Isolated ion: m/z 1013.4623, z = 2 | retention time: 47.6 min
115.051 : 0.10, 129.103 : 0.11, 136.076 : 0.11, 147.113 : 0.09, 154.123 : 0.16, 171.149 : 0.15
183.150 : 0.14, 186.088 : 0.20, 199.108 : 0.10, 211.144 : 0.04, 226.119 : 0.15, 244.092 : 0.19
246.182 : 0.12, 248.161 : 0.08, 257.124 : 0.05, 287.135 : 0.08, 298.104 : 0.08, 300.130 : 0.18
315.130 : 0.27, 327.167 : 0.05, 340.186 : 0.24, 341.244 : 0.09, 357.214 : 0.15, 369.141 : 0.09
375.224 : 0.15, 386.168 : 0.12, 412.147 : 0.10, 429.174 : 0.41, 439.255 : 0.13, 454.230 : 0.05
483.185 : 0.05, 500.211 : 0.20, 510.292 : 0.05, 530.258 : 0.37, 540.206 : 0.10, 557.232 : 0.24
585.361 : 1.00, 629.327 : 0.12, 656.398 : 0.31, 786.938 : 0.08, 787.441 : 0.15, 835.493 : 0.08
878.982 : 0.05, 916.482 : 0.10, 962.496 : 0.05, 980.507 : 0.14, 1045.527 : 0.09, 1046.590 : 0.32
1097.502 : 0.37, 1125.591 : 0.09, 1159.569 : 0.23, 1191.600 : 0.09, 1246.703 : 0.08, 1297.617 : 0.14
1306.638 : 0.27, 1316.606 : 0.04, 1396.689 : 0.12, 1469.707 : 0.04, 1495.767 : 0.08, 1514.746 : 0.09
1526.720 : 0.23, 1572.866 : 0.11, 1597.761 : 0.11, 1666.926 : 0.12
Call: [Carbamyl]-AANEAGYFNEEMAPIEVK [0.70]
Peak labels: y1 at 147.113 | y2 at 246.182 | y3 at 375.224 | y5 at 585.361 | y6 at 656.398 | y7 at 787.441 | y8 at 916.482 | y9 at 1045.527 | y10 at 1159.569 | y11 at 1306.638 | y12 at 1469.707 | y13 at 1526.720 | y14 at 1597.761 | b1 at 115.051 | b2 at 186.088 | b3 at 300.130 | b4 at 429.174 | b5 at 500.211 | b6 at 557.232 | y1-H2O at 129.103 | y3-H2O at 357.214 | b4-NH3 at 412.147 | b5-NH3 at 483.185 | b6-NH3 at 540.206 | internal-PI-CO at 183.150 | internal-PI at 211.144 | internal-NE at 244.092 | internal-ANE at 315.130 | internal-PIE at 340.186 | internal-ANEA at 386.168 | internal-PIEV at 439.255 | imm(Y) at 136.076

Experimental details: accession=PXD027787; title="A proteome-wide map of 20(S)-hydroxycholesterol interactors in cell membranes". Organism(s): Mus musculus. Recorded for this sample: strain: NIH3T3; material: cell lysate; extract: biotinylated 20(S)-hydroxycholesterol probe pulldown. The digestion used trypsin. The fragments were produced by HCD.